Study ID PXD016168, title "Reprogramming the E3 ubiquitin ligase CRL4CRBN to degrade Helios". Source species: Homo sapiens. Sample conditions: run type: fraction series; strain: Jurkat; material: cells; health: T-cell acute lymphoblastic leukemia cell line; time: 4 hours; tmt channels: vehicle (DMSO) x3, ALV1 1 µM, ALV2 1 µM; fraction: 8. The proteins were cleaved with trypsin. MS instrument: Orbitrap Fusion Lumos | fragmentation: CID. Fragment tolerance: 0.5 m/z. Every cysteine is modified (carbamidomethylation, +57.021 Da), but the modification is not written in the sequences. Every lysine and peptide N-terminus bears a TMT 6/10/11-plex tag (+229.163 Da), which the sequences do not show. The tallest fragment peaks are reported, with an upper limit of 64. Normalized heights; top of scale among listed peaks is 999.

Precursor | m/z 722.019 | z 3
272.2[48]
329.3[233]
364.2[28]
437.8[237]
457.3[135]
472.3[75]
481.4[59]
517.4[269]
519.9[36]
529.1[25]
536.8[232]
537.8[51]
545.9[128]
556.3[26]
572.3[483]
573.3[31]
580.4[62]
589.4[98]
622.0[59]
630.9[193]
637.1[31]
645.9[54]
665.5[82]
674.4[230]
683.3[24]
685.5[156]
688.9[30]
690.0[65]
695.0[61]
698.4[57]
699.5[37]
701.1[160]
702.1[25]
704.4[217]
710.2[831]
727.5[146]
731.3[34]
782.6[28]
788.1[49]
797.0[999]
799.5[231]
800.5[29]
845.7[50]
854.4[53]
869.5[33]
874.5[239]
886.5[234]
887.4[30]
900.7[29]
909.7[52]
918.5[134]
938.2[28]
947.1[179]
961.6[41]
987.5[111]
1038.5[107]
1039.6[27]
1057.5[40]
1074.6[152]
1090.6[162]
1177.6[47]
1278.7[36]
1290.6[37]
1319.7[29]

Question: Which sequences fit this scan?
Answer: TGEPLM[+15.9949]SESTSNIDQGPR
Assignment confidence: confident

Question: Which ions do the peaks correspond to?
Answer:
  797.0 b13++
  572.3 y5
  517.4 b3
  874.5 b6
  437.8 b6++
  886.5 y8
  329.3 y3
  799.5 y7
  674.4 b11-H2O++
  630.9 b10-H2O++
  947.1 b16++
  1090.6 b8
  685.5 y6
  1074.6 y10
  727.5 b5
  457.3 y4
  918.5 b15++
  545.9 b8++
  987.5 y9
  589.4 b9++
  580.4 b9-H2O++
  645.9 y12++
  854.4 b14++
  788.1 b13-H2O++
  272.2 y2
  1177.6 b9
  961.6 b7
  1057.5 y10-NH3
  1290.6 y12
  1278.7 b10
  869.5 y8-NH3
  573.3 y5 M+1
  887.4 y8 M+1
  800.5 y7 M+1
  938.2 b16-H2O++
  683.3 b11++

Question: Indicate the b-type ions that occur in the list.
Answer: b3, b5, b6, b7, b8, b9, b10, b11, b13, b14, b15 and b16.